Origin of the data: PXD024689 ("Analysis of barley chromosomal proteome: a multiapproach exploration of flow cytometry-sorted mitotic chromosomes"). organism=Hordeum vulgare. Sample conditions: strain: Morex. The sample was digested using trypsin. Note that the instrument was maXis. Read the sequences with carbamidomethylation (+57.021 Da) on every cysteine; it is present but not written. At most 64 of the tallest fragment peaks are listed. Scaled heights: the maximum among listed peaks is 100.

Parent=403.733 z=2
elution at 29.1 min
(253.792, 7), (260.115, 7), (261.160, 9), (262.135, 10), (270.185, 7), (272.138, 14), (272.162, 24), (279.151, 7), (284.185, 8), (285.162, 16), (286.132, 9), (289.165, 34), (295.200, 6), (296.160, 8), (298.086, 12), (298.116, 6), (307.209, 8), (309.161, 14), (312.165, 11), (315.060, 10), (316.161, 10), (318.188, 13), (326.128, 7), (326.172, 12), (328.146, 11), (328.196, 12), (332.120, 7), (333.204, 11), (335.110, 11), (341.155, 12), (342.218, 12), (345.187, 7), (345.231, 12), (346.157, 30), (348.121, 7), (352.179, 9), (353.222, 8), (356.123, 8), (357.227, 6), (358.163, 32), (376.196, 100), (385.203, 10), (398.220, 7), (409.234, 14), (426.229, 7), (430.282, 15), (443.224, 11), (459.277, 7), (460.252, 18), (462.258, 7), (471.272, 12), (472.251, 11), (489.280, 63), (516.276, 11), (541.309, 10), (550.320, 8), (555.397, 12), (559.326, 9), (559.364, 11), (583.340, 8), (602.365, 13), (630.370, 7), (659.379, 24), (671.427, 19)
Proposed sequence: FGLLSGGR
Estimated confidence: firm, 99%
PTMs: none; Molecular formula: C36H59N11O10; Calculated monoisotopic mass: 805.4446 Da; Share of listed intensity explained: 28%; Bonds covered: 4 of 7; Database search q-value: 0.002; Precursor neutral mass: 805.451 Da
Peak assignments: 289.165: y3+ +GGR; 376.196: y4+ +S; 489.280: y5+ +L; 602.365: y6+ +L; 272.138: y3-NH3+; 471.272: y5-H2O+; 472.251: y5-NH3+